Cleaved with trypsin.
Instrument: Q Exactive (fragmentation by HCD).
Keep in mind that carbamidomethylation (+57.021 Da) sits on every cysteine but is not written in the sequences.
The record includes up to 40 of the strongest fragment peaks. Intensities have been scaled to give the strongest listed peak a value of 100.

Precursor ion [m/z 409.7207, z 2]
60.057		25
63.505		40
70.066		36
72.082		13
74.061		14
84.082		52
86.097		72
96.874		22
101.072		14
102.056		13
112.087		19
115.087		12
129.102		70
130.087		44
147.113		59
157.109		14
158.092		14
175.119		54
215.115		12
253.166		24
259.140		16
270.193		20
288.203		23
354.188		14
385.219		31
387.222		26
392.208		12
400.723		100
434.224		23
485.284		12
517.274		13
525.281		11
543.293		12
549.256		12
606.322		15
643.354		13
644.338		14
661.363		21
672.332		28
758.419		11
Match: IRN(+0.98)ASEK
Estimated confidence: probable
Other possibilities: n/a
Molecular formula: C33H59N11O13 | Precursor mass error: -3.1 ppm | Matched intensity: 48% | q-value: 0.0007
Fragment annotation:
- 84.082: imm. K-17
- 86.097: imm. L/I
- 102.056: imm. E
- 112.087: imm. R-17
- 129.102: y1-18
- 130.087: y1-17
- 147.113: y1
- 253.166: b2-17
- 270.193: b2
- 385.219: b3
- 434.224: y4
- 525.281: b5-18
- 543.293: b5
- 549.256: y5
- 644.338: a6
- 672.332: b6